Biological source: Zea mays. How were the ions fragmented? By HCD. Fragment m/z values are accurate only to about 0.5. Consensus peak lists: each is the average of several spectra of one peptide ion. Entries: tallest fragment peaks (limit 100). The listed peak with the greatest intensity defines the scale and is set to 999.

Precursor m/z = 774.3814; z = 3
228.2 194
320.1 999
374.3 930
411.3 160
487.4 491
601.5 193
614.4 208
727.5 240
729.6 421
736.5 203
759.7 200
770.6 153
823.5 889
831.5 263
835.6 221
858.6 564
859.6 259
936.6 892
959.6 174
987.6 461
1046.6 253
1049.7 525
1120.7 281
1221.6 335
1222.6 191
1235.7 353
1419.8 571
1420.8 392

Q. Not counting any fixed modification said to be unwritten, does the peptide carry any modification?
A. None to report.

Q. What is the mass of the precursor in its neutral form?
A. It is 2320.122 Da, since (m/z − 1.00728) × 3 gives that value.

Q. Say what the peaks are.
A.
374.3,y3 +LNK
487.4,y4 +I
729.6,y6 +EL
858.6,y7 +E
987.6,y8 +E
1419.8,y12
835.6,y14 2+ +HI
320.1,b3 +FGD
959.6,b10
1221.6,b12 +FD
859.6,y7 M+1
1222.6,b12 M+1
1420.8,y12 M+1

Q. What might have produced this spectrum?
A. FGDASSSHIGFDLEEELILNK (confidence 0.99)

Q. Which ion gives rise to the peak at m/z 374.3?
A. m/z 374.3 represents y3, namely the last 3 residues (LNK), charge 1+.

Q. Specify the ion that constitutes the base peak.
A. What appears at m/z 320.1 is b3, namely the first 3 residues (FGD), charge 1+.

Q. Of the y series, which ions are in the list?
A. y3, y4, y6, y7, y8, y12 and y14.

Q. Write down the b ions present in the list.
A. b3, b10 and b12.